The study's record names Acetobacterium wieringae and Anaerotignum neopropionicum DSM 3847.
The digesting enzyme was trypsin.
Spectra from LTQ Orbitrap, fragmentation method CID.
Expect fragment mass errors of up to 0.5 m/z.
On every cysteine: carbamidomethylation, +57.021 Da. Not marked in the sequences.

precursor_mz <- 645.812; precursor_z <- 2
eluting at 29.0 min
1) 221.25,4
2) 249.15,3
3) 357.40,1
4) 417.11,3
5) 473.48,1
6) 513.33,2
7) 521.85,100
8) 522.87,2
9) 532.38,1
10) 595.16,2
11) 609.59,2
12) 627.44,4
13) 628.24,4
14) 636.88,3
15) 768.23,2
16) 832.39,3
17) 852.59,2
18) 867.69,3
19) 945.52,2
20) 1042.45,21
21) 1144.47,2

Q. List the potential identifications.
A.
1) TFPIM[Oxidation]NNFYK 99%

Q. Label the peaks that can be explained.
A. 221.25 [a2], 249.15 [b2], 417.11 [y6²⁺], 521.85 [y8²⁺], 636.88 [p-H2O²⁺], 832.39 [y6], 945.52 [y7], 1042.45 [y8], 1144.47 [b9]

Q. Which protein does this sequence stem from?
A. FprA family A-type flavoprotein (fprA, A0A1F2PGH9, Acetobacterium wieringae), residues 107 to 116.

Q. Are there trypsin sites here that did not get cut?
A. Missed cleavages: none.

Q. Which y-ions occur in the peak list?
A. y6, y7 and y8.